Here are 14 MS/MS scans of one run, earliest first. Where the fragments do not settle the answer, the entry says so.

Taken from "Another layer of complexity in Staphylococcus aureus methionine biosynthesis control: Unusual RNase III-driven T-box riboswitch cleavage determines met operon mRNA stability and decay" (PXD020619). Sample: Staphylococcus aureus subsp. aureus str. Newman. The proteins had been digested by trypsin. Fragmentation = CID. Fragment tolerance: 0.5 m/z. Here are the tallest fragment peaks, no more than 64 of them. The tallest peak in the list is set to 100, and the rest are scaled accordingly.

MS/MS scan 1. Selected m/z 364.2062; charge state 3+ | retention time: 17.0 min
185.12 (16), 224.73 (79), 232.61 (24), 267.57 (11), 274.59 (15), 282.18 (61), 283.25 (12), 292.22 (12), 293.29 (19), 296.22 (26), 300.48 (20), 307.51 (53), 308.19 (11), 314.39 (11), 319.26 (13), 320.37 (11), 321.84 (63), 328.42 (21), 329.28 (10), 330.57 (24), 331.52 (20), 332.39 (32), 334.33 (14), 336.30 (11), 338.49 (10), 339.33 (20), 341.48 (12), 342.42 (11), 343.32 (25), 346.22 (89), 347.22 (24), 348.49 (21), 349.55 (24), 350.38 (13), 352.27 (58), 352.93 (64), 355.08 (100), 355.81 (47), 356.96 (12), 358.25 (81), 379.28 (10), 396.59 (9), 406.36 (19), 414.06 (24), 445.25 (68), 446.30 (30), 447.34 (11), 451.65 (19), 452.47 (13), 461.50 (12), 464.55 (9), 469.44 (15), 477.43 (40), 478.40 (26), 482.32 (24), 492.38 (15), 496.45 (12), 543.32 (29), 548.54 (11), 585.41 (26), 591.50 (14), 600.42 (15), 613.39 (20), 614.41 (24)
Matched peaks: 543.32 is y5, 614.41 is y6 +A, 343.32 is y7^2+ +A, 406.36 is b4, 477.43 is b5 +A, 548.54 is b6 +A, 339.33 is b7^2+ +E, 358.25 is precursor-H2O^3+
Match: K(+8.01)AVVAAEDSGK(+8.01) - moderate

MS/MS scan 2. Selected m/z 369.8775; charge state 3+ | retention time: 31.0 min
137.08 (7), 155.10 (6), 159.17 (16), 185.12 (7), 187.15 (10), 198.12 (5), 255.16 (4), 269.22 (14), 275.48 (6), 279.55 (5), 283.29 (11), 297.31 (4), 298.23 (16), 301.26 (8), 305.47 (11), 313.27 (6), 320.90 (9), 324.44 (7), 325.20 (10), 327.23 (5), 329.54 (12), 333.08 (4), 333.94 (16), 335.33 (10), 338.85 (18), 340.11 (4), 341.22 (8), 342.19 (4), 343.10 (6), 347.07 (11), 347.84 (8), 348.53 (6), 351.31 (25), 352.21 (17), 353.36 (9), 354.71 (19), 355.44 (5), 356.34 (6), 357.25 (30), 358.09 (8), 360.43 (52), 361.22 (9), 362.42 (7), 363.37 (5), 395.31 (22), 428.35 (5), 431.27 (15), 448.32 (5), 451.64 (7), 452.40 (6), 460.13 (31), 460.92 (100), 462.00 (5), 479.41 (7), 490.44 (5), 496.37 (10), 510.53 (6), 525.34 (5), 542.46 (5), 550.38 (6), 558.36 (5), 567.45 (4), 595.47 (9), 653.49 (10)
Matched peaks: 185.12 is y1 +R(+10.01), 298.23 is y2 +L, 395.31 is y3 +P, 558.36 is y4 +Y, 479.41 is b5, 550.38 is b6 +A, 357.25 is b7^2+ +Y
Match: R(+10.01)PGTGAYPLR(+10.01) - very strong
Molecular formula: C36[13C]12H78N8[15N]8O13
Mass error: +0.6 ppm
Cleavages seen: 5 of 9
Order not fixed by the main ion series: R1-G5

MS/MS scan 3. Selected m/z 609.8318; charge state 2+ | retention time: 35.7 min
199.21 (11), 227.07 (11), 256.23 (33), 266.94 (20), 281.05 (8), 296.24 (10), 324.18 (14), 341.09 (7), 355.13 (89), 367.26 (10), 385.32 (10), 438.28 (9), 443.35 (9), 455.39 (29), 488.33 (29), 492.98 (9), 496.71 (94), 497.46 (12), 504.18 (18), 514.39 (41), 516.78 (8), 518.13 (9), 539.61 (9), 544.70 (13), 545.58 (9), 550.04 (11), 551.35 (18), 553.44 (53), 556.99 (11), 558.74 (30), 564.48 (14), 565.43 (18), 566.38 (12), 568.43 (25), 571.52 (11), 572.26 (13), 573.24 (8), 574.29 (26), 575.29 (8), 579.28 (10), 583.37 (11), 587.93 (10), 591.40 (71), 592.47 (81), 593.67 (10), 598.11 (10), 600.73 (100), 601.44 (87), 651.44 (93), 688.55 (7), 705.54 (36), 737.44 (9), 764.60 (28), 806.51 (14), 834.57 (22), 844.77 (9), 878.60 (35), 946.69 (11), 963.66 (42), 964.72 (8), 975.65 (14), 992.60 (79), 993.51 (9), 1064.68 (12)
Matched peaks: 256.23 is y2 +TK(+8.01), 385.32 is y3 +E, 514.39 is y4 +E, 651.44 is y5 +H, 764.60 is y6 +I, 878.60 is y7 +N, 992.60 is y8 +N, 553.44 is y9^2+ +L, 455.39 is b4, 568.43 is b5 +I, 705.54 is b6 +H, 834.57 is b7 +E, 963.66 is b8 +E, 1064.68 is b9 +T, 438.28 is b4-NH3, 551.35 is b5-NH3, 688.55 is b6-NH3, 199.21 is a2, 600.73 is precursor-H2O^2+, 964.72 is b8 iso1, 993.51 is y8 iso1
Match: LLNNIHEETK(+8.01) - very strong
Molecular formula: C46[13C]6H87N13[15N]2O18
Mass error: -0.4 ppm
Cleavages seen: 9 of 9
Order not fixed by the main ion series: none

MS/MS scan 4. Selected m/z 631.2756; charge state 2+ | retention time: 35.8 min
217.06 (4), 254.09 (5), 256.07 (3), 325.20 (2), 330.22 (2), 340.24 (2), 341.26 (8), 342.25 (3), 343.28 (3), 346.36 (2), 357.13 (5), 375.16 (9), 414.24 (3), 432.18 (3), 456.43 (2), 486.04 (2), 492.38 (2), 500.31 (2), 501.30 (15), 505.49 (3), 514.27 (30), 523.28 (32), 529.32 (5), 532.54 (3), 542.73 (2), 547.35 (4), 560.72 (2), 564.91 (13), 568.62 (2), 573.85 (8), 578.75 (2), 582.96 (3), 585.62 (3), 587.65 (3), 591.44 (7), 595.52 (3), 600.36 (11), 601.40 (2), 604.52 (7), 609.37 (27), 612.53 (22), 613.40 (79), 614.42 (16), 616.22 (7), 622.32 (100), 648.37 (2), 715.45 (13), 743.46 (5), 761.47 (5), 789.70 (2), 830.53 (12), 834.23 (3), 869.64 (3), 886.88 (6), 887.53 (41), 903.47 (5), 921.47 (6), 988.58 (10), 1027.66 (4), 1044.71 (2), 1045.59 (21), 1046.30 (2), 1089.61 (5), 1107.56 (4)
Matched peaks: 341.26 is y3 +GEK(+8.01), 501.30 is y4 +C(+57.02), 614.42 is y5 +L, 715.45 is y6 +T, 830.53 is y7 +D, 887.53 is y8 +G, 988.58 is y9 +T, 1045.59 is y10 +G, 523.28 is y10^2+, 573.85 is y11^2+ +T, 375.16 is b4, 432.18 is b5 +G, 547.35 is b6 +D, 648.37 is b7 +T, 761.47 is b8 +L, 921.47 is b9 +C(+57.02), 1107.56 is b11 +GE, 1027.66 is y10-H2O, 514.27 is y10-H2O^2+, 564.91 is y11-H2O^2+, 414.24 is b5-H2O, 529.32 is b6-H2O, 743.46 is b8-H2O, 903.47 is b9-H2O, 1089.61 is b11-H2O, 622.32 is precursor-H2O^2+
Match: DTGTGDTLC(+57.02)GEK(+8.01) - very strong
Molecular formula: C42[13C]6H80N12[15N]2O23S
Mass error: -1.3 ppm
Cleavages seen: 10 of 11
Order not fixed by the main ion series: G10-E11

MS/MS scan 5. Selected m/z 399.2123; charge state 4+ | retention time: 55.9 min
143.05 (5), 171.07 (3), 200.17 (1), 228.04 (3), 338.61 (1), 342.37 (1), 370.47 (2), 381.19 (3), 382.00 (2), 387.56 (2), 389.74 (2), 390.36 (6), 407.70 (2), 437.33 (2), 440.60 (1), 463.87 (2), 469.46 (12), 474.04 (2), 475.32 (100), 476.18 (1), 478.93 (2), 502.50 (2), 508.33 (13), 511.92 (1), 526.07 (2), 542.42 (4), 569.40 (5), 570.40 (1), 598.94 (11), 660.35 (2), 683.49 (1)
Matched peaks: 542.42 is y8^2+, 598.94 is y9^2+ +I, 437.33 is y10^3+ +L, 475.32 is y11^3+ +N, 508.33 is y12^3+ +V, 171.07 is b2 +AV, 469.46 is y11-H2O^3+, 381.19 is b4-NH3
Match: AVNLIHFQHSYEK(+8.01) - very strong
Molecular formula: C67[13C]6H108N18[15N]2O20
Mass error: +0.6 ppm
Cleavages seen: 5 of 12
Order not fixed by the main ion series: H6-K13

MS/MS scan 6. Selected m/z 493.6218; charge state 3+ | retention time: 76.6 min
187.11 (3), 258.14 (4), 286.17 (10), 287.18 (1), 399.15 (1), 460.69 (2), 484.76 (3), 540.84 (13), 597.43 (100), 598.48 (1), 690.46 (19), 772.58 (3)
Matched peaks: 540.84 is y9^2+, 597.43 is y10^2+ +I, 690.46 is y11^2+ +W, 460.69 is y11^3+, 286.17 is b2 +VW, 399.15 is b3 +I, 258.14 is a2
Match: VWIYR(+10.01)GEVLPTK(+8.01) - strong
Molecular formula: C58[13C]12H109N11[15N]6O17
Mass error: +1.6 ppm
Cleavages seen: 3 of 11
Order not fixed by the main ion series: Y4-K12

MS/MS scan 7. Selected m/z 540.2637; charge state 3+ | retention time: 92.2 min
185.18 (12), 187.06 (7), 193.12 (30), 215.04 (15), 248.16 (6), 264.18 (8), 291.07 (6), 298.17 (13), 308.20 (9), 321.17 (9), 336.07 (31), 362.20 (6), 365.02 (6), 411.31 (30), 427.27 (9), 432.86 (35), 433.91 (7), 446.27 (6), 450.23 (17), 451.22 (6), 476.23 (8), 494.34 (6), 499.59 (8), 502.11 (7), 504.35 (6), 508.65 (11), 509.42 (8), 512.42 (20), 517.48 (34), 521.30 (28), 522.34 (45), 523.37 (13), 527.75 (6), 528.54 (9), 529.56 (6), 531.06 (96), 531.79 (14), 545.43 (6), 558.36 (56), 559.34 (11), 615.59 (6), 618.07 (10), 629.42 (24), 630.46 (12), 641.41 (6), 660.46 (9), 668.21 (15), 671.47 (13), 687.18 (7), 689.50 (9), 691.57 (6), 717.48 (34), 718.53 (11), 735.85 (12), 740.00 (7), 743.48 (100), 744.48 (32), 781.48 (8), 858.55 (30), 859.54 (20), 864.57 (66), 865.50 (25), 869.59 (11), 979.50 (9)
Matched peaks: -
Match: no peptide assigned

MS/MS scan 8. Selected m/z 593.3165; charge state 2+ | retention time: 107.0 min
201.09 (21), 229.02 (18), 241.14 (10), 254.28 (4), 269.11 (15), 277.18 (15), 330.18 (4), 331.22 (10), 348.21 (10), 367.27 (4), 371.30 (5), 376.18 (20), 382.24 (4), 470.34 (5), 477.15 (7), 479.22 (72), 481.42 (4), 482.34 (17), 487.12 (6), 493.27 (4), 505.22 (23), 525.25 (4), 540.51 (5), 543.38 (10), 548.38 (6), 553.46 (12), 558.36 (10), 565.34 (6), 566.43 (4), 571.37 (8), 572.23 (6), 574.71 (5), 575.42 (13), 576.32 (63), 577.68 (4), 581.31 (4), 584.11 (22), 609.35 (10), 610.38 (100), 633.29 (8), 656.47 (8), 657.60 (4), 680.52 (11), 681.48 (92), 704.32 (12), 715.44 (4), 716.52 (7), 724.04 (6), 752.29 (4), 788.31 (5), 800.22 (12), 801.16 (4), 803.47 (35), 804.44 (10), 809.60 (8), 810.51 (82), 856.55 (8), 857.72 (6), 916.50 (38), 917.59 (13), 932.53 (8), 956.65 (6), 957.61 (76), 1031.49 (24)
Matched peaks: 254.28 is y2 +VK(+8.01), 367.27 is y3 +I, 482.34 is y4 +D, 553.46 is y5 +A, 277.18 is y5^2+, 610.38 is y6 +G, 681.48 is y7 +A, 810.51 is y8 +E, 957.61 is y9 +F, 479.22 is y9^2+, 229.02 is b2 +DL, 376.18 is b3 +F, 505.22 is b4 +E, 576.32 is b5 +A, 633.29 is b6 +G, 704.32 is b7 +A, 932.53 is b9 +DI, 1031.49 is b10 +V, 558.36 is b5-H2O, 201.09 is a2, 348.21 is a3, 548.38 is a5
Match: DLFEAGADIVK(+8.01) - very strong
Molecular formula: C47[13C]6H84N10[15N]2O18
Mass error: +1.3 ppm
Cleavages seen: 9 of 10
Order not fixed by the main ion series: D1-L2

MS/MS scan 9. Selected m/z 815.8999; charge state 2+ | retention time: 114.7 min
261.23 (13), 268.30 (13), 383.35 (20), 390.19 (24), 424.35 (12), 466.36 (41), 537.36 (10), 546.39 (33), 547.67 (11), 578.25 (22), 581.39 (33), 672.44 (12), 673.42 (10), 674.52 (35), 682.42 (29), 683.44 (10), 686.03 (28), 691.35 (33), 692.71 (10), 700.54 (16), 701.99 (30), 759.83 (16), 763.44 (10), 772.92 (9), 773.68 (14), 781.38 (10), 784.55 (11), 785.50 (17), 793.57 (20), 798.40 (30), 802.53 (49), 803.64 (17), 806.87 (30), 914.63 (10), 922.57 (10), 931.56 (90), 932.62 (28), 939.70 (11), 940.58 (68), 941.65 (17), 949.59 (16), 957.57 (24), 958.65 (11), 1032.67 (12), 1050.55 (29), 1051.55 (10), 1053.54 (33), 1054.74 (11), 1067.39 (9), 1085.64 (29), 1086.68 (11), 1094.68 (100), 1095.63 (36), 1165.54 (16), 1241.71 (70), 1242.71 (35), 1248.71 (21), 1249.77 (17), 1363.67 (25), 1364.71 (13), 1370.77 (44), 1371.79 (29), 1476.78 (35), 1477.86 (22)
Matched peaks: 268.30 is y2 +IK(+8.01), 383.35 is y3 +D, 546.39 is y4 +Y, 674.52 is y5 +Q, 802.53 is y6 +Q, 931.56 is y7 +E, 466.36 is y7^2+, 1094.68 is y8 +Y, 1241.71 is y9 +F, 1370.77 is y10 +E, 686.03 is y10^2+, 261.23 is b2 +LF, 390.19 is b3 +E, 537.36 is b4 +F, 700.54 is b5 +Y, 957.57 is b7 +EQ, 1085.64 is b8 +Q, 1248.71 is b9 +Y, 1363.67 is b10 +D, 1476.78 is b11 +I, 784.55 is y6-H2O, 785.50 is y6-NH3, 682.42 is b5-H2O, 672.44 is a5, 806.87 is precursor-H2O^2+, 683.44 is b5-H2O iso1, 803.64 is y6 iso1, 932.62 is y7 iso1, 958.65 is b7 iso1, 1086.68 is b8 iso1, 1095.63 is y8 iso1, 1242.71 is y9 iso1, 1249.77 is b9 iso1, 1364.71 is b10 iso1, 1371.79 is y10 iso1, 1477.86 is b11 iso1
Match: LFEFYEQQYDIK(+8.01) - very strong
Molecular formula: C72[13C]6H107N13[15N]2O23
Mass error: +2.8 ppm
Cleavages seen: 10 of 11
Order not fixed by the main ion series: L1-F2

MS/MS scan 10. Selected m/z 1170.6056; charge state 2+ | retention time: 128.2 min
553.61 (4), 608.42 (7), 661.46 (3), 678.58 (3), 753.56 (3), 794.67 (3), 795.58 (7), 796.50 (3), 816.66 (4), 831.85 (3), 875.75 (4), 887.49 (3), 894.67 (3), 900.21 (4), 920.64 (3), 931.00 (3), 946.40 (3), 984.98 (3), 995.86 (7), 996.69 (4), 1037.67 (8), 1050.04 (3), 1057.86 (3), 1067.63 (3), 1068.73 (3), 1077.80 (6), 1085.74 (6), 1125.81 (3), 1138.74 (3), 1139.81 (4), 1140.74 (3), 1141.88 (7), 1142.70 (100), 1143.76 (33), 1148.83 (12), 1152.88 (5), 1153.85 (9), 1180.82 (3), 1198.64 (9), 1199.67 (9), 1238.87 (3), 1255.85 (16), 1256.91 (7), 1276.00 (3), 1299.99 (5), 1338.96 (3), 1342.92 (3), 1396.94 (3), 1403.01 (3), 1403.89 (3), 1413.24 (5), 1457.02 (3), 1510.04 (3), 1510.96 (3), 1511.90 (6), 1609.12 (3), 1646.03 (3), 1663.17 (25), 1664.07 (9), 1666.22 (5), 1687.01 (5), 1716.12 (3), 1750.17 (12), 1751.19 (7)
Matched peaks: 816.66 is y7, 1142.70 is y10 +PDN, 1255.85 is y11 +I, 1403.01 is y12 +F, 1663.17 is y14 +PY, 1750.17 is y15 +S, 875.75 is y15^2+, 1077.80 is y18^2+ +YLQ, 678.58 is b6, 1085.74 is b9 +PYF, 1198.64 is b10 +I, 1125.81 is y10-NH3, 1238.87 is y11-NH3, 1646.03 is y14-NH3, 661.46 is b6-NH3, 920.64 is b8-H2O, 1067.63 is b9-H2O, 1068.73 is b9-NH3, 1180.82 is b10-H2O, 1143.76 is y10 iso1, 1256.91 is y11 iso1, 1403.89 is y12 iso1, 1664.07 is y14 iso1, 1751.19 is y15 iso1
Match: SVYLQSPYFIPDNSYINAIK(+8.01) - strong
Molecular formula: C104[13C]6H162N22[15N]2O32
Mass error: +1.6 ppm
Cleavages seen: 7 of 19
Order not fixed by the main ion series: S1-V2, Y3-Q5, P7-Y8, P11-N13, S14-K20

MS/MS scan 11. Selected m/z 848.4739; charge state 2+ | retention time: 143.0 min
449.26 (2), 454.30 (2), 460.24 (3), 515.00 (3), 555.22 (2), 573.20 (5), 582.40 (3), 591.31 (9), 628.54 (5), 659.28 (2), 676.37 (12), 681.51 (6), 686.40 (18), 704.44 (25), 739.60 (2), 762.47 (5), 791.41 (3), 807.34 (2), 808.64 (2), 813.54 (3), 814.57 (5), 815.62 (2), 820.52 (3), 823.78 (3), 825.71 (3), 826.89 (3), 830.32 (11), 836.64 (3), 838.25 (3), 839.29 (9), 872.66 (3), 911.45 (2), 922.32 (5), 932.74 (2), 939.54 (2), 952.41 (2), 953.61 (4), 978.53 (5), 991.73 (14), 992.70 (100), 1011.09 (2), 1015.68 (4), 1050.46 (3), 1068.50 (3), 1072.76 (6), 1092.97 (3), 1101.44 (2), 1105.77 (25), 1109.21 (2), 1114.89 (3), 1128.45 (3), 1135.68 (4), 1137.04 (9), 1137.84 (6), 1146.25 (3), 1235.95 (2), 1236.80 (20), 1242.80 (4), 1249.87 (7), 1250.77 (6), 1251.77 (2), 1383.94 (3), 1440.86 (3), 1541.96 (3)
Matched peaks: 454.30 is y3 +WLK(+8.01), 582.40 is y4 +Q, 681.51 is y5 +V, 992.70 is y8 +PTI, 1105.77 is y9 +I, 1236.80 is y10 +M, 1383.94 is y11 +F, 1440.86 is y12 +G, 460.24 is b5, 591.31 is b6 +M, 704.44 is b7 +I, 1015.68 is b10 +PTI, 1242.80 is b12 +VQ, 686.40 is b7-H2O, 676.37 is a7, 839.29 is precursor-H2O^2+
Match: GPTGFMIPTIVQWLK(+8.01) - very strong
Molecular formula: C75[13C]6H126N16[15N]2O19S
Mass error: +1.4 ppm
Cleavages seen: 8 of 14
Order not fixed by the main ion series: G1-T3, P8-I10, W13-K15

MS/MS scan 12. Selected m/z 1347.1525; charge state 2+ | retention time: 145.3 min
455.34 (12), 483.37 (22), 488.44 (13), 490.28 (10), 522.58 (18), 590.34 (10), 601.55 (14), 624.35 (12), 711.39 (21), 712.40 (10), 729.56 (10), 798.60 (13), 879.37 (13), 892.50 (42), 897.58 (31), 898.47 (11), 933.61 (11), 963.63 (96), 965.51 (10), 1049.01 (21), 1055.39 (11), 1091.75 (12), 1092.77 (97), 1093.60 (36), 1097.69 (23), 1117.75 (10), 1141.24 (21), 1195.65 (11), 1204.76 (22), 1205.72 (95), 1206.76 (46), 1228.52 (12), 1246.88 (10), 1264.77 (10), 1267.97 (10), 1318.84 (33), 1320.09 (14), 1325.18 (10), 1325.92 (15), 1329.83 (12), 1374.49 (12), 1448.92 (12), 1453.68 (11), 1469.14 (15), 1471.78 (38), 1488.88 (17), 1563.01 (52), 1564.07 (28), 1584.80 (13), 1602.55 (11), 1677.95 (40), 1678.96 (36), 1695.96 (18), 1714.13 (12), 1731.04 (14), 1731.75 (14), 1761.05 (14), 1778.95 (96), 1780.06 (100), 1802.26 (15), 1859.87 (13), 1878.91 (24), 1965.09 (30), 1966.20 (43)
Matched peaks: 488.44 is y4, 601.55 is y5 +L, 892.50 is y7 +YQ, 963.63 is y8 +A, 1092.77 is y9 +E, 1205.72 is y10 +L, 1318.84 is y11 +I, 1563.01 is y13 +DE, 1677.95 is y14 +D, 1778.95 is y15 +T, 1965.09 is y17 +SV, 1488.88 is b14, 1731.04 is b16 +LE, 1761.05 is y15-H2O, 483.37 is b5-H2O, 711.39 is b7-H2O, 798.60 is b8-H2O, 897.58 is b9-H2O, 1471.78 is b14-NH3, 1584.80 is b15-NH3, 729.56 is y6 or b7, 1093.60 is y9 iso1, 1206.76 is y10 iso1, 1564.07 is y13 iso1, 1678.96 is y14 iso1, 1780.06 is y15 iso1, 1966.20 is y17 iso1
Match: ESNGLIDSVTDDEILEAYQLMTTK(+8.01) - very strong
Molecular formula: C108[13C]6H185N25[15N]2O45S
Mass error: +0.9 ppm
Cleavages seen: 11 of 23
Order not fixed by the main ion series: E1-D7, S8-V9, D12-E13, Y18-Q19, M21-K24

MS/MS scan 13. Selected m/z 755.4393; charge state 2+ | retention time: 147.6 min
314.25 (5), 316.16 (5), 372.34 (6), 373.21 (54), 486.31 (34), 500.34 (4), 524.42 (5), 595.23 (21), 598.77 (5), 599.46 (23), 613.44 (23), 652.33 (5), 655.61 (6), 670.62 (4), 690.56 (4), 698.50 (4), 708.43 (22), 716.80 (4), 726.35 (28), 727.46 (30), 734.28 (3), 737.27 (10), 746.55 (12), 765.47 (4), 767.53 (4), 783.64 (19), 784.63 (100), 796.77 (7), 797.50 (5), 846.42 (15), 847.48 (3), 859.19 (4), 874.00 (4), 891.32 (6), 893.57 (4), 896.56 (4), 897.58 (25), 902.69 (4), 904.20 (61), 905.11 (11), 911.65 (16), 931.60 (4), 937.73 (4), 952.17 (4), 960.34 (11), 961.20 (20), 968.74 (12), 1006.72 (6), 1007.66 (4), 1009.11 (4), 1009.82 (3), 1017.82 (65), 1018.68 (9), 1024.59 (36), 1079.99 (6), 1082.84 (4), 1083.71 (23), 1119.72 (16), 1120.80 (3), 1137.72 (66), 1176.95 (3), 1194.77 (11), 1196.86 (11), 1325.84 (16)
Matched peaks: 316.16 is y2 +MR(+10.01), 373.21 is y3 +G, 486.31 is y4 +I, 599.46 is y5 +L, 727.46 is y6 +Q, 784.63 is y7 +G, 897.58 is y8 +I, 968.74 is y9 +A, 1083.71 is y10 +D, 1196.86 is y11 +I, 655.61 is y12^2+ +I, 314.25 is b3 +SII, 613.44 is b6 +IDA, 726.35 is b7 +I, 783.64 is b8 +G, 911.65 is b9 +Q, 1024.59 is b10 +L, 1137.72 is b11 +I, 1194.77 is b12 +G, 1325.84 is b13 +M, 767.53 is y7-NH3, 524.42 is b5-H2O, 708.43 is b7-H2O, 765.47 is b8-H2O, 893.57 is b9-H2O, 1006.72 is b10-H2O, 1119.72 is b11-H2O, 1176.95 is b12-H2O, 698.50 is a7, 746.55 is precursor-H2O^2+
Match: SIIIDAIGQLIGMR(+10.01) - very strong
Molecular formula: C60[13C]6H118N14[15N]4O19S
Mass error: +1.1 ppm
Cleavages seen: 12 of 13
Order not fixed by the main ion series: S1-I2

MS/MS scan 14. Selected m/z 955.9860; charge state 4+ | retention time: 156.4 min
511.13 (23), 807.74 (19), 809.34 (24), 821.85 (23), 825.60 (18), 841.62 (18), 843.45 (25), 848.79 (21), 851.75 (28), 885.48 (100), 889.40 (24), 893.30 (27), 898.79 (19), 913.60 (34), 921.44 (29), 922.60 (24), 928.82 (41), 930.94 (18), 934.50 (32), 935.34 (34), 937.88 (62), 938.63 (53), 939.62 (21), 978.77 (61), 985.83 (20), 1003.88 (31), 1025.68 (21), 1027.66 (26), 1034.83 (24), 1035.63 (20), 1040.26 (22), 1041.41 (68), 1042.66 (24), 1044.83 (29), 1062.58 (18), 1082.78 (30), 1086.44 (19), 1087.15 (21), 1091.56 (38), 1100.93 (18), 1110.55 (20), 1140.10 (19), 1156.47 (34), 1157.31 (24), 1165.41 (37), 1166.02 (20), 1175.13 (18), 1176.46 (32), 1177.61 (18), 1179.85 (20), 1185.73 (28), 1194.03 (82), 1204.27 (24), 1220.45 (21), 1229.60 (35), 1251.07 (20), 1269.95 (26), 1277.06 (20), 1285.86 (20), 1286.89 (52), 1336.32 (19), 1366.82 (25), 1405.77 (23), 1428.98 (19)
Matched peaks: 1041.41 is y18^2+, 1091.56 is y19^2+ +T, 1165.41 is y20^2+ +F, 1229.60 is y22^2+ +AG, 928.82 is y26^3+, 1087.15 is b21^2+, 1194.03 is y21^2+ or b33^3+
Match: EK(+8.01)DDNDLSILVGGAGFTGVEFLGELTDR(+10.01)IPELC(+57.02)SK(+8.01) - weak